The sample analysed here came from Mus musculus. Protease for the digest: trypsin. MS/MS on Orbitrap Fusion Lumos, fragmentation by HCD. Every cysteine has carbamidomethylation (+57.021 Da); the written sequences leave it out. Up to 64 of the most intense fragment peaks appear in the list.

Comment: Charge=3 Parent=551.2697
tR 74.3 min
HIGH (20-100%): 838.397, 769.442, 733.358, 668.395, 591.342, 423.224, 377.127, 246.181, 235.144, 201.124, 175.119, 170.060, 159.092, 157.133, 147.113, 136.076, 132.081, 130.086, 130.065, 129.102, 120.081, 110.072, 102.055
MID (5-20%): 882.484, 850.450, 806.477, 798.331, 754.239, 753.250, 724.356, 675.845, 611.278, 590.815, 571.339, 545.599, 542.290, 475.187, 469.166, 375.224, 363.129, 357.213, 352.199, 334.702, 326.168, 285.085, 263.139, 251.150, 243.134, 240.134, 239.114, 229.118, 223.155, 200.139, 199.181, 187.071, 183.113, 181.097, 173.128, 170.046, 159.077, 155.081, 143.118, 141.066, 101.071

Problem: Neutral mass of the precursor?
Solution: Subtract 1.00728 from the m/z and multiply the result by 3: 1650.787 Da.

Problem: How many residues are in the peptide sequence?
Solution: Length: 14 residues.

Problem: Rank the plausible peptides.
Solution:
- WDDESHITPPVEVK (0.99)

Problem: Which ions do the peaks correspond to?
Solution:
159.092,imm(W)
668.395,y6
110.072,imm(H)
129.102,y1-18
147.113,y1
769.442,y7
246.181,y2
130.086,y1-17
102.055,imm(E)
733.358,y13^2
423.224,internal-PPVE
571.339,y5
675.845,y12^2
724.356,y13-18^2
334.702,y6^2
545.599,precursor-17^3
352.199,internal-HIT
469.166,internal-DESH
375.224,y3
357.213,y3-18
326.168,internal-PVE